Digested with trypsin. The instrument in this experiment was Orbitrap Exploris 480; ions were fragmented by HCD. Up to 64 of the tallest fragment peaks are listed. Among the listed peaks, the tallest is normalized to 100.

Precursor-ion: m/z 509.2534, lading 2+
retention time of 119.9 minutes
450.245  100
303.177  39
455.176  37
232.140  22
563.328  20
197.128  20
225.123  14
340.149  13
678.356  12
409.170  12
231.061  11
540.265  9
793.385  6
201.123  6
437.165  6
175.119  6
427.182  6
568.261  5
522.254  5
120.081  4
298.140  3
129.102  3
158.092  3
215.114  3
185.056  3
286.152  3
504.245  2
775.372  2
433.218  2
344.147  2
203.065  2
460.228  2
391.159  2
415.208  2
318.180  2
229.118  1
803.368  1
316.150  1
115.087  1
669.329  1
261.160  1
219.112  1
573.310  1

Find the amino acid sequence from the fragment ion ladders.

The neutral mass calculated from the precursor m/z 509.2534 and charge 2+ is 1016.492 Da.

Reading from the C-terminal end, the y series starts at water plus a proton (19.018):
y1 175.119: +156.101 = R
y2 232.140: +57.021 = G
y3 303.177: +71.037 = A
y4 450.245: +147.068 = F
y5 563.328: +113.083 = L/I
y6 678.356: +115.028 = D
y7 793.385: +115.029 = D
Difference between MH+ and the last y ion: 224.11 = an unread stretch

Reading from the N-terminal end, the b series starts at a proton (1.007):
b? 225.123: +224.116 = an unread stretch
b? 340.149: +115.026 = D
b? 455.176: +115.027 = D
b? 568.261: +113.085 = L/I

Partial sequence: [224.116 Da]DDLFAGR. L stands for leucine or isoleucine, which have the same mass.

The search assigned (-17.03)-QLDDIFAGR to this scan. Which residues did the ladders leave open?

(-17.03)-QL weighs 224.116, for the gap of 224.116.
Its calculated mass is 1016.493 Da, and the precursor gives 1016.492.

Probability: 99%
Ion assignments: 450.245 = y4, 303.177 = y3, 455.176 = b4, 232.140 = y2, 563.328 = y5, 197.128 = a2, 225.123 = b2, 340.149 = b3, 678.356 = y6, 231.061 = internal DD, 540.265 = a5, 793.385 = y7, 201.123 = internal LD-CO, 437.165 = b4-H2O, 175.119 = y1, 427.182 = a4, 568.261 = b5, 120.081 = imm F, 158.092 = y1-NH3, 215.114 = y2-NH3, 286.152 = y3-NH3, 775.372 = y7-H2O, 433.218 = y4-NH3, 344.147 = internal LDD, 203.065 = internal DD-CO, 229.118 = internal LD, 261.160 = internal IF, 219.112 = internal FA